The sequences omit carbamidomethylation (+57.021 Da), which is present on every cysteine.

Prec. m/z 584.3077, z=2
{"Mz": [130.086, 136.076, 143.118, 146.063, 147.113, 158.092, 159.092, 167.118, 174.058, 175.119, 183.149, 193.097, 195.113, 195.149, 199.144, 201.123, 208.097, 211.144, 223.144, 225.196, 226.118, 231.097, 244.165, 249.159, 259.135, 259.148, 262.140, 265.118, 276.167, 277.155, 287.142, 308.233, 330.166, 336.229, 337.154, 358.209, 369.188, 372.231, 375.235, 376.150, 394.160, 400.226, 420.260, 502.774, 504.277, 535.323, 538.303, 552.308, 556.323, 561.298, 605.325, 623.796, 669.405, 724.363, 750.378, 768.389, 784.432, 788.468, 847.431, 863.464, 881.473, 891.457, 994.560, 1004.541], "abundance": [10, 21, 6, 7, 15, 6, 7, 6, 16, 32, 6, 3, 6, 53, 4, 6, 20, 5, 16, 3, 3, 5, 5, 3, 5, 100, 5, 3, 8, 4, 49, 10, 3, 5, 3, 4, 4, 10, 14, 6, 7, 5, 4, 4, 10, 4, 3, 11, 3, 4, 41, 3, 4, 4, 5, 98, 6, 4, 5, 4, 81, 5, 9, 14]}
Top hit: [+42.0106]-MLLYTEVTR - 99%
Modified residues: acetylation on the N-terminus; Chemical formula: C52H86N12O16S; Calculated monoisotopic mass: 1166.6005 Da; Precursor mass error: +0.3 ppm; Intensity explained: 67%; Neutral mass: 1166.601 Da; Residues the ladder does not order: none
Peak identities: a2 (259.148), y6 (768.389), y7 (881.473), b2 (287.142), y5 (605.325), y1 (175.119), Y immonium (136.076), b1 (174.058), y3 (375.235), a3 (372.231), y4 (504.277), y8 (994.560), y2 (276.167), a1 (146.063), internal YTE (394.160), y1-NH3 (158.092), internal YTE-H2O (376.150), internal VT (201.123), y6-H2O (750.378), internal TE (231.097), b3 (400.226), y3-NH3 (358.209), y7-H2O (863.464), internal LY (277.155), internal YT (265.118), internal TEV (330.166), internal LY-CO (249.159)

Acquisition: Organism(s): Homo sapiens. Conditions of this sample: clinical group: histologically normal; time: fetal; material: heart; extract: SDS-PAGE gel protein fractionation; method: gel fractionation, LTQ Orbitrap Velos; fraction: 16. The digestion used trypsin. Method used for fragmentation: HCD.